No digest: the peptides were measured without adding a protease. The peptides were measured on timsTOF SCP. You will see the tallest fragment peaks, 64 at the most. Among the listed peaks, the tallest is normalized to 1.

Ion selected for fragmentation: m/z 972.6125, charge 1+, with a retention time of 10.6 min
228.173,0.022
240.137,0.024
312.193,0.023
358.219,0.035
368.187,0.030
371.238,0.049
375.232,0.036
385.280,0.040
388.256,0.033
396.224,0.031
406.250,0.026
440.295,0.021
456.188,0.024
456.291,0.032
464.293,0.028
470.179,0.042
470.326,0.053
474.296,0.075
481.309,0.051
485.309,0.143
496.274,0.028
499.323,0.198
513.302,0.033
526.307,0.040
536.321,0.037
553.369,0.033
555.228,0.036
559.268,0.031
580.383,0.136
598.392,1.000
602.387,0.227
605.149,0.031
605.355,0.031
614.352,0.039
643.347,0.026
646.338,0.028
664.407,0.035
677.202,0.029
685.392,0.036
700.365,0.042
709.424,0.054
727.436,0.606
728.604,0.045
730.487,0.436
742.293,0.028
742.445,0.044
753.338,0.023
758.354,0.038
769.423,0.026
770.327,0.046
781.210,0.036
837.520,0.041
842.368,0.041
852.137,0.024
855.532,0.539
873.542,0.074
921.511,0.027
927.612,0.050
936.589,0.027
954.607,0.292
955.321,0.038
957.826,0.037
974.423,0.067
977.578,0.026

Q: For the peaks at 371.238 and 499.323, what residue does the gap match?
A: The spacing of 128.085 matches lysine (K), whose residue mass is 128.095.

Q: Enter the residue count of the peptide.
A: Its length is 8 residues.

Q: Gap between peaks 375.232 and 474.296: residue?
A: Measured gap 99.064 versus residue mass 99.068: a match to valine (V).

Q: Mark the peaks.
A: 375.232 [y3]; 474.296 [y4]; 602.387 [y5]; 730.487 [y6]; 371.238 [b3]; 499.323 [b4]; 598.392 [b5]; 727.436 [b6]; 855.532 [b7]; 228.173 [y2-H2O]; 456.291 [y4-H2O]; 481.309 [b4-H2O]; 580.383 [b5-H2O]; 709.424 [b6-H2O]; 837.520 [b7-H2O]; 954.607 [p-H2O]; 485.309 [internal EKKV]

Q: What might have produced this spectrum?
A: LEKKVEKV
ID confidence: 0.99

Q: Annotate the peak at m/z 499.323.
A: The ion at m/z 499.323 is b4, corresponding to the first 4 residues (LEKK), charge 1+.

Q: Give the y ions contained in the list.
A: y3, y4, y5 and y6.

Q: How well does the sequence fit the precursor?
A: Computed m/z 972.6088, giving +3.8 ppm error.

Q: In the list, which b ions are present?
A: b3, b4, b5, b6 and b7.